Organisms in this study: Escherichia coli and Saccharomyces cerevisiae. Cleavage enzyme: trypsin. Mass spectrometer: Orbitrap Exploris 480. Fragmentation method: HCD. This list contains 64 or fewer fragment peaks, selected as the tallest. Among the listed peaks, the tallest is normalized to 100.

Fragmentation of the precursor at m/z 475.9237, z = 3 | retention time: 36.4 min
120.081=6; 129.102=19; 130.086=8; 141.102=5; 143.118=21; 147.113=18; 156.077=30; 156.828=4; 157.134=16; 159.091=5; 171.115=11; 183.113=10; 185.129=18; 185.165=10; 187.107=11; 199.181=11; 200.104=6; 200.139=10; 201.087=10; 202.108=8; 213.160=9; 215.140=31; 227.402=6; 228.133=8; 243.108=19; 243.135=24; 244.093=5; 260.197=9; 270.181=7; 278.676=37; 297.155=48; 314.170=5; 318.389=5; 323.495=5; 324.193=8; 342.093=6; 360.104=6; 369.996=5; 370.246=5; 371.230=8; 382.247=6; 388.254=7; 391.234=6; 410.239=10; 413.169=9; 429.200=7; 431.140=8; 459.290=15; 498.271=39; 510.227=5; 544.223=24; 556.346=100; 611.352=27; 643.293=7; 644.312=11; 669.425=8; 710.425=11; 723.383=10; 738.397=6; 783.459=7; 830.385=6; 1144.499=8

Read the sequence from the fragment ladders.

Precursor neutral mass is 1424.749 Da (m/z 475.9237, charge state 3+).

Reading from the C-terminal end, the y series starts at water plus a proton (19.018):
y1 147.113: +128.095 = K
y2 260.197: +113.084 = L/I
y3 388.254: +128.057 = Q
y4 459.290: +71.036 = A
y5 556.346: +97.056 = P
y6 669.425: +113.079 = L/I
y7 783.459: +114.034 = N
What is left from the last y ion to MH+: 642.30 = unidentified residues

b-ion series, N-terminus onward, starting at 1.007 (a proton):
b2 185.129: +184.122 = a gap that could be A + L/I
b3 314.170: +129.041 = E
b4 429.200: +115.030 = D
b5 544.223: +115.023 = D
b6 643.293: +99.070 = V

Putting the steps together: [184.122 Da]EDDVNLPAQLK. This is not a full sequence. I and L are not distinguished.

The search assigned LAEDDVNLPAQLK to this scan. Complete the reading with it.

LA accounts for the 184.122 gap (calc. 184.121).
The whole peptide comes to 1424.751 Da, against 1424.749 measured.

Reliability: secure
Fragment ions:
129.102,y1-H2O
130.086,y1-NH3
147.113,y1
157.134,a2
185.129,b2
260.197,y2
278.676,y5 2+
297.155,int PAQ
314.170,b3
342.093,int EDD-H2O
360.104,int EDD
370.246,y3-H2O
371.230,y3-NH3
388.254,y3
410.239,int LPAQ
429.200,b4
431.140,int AEDD
459.290,y4
544.223,b5
556.346,y5
643.293,b6
669.425,y6
783.459,y7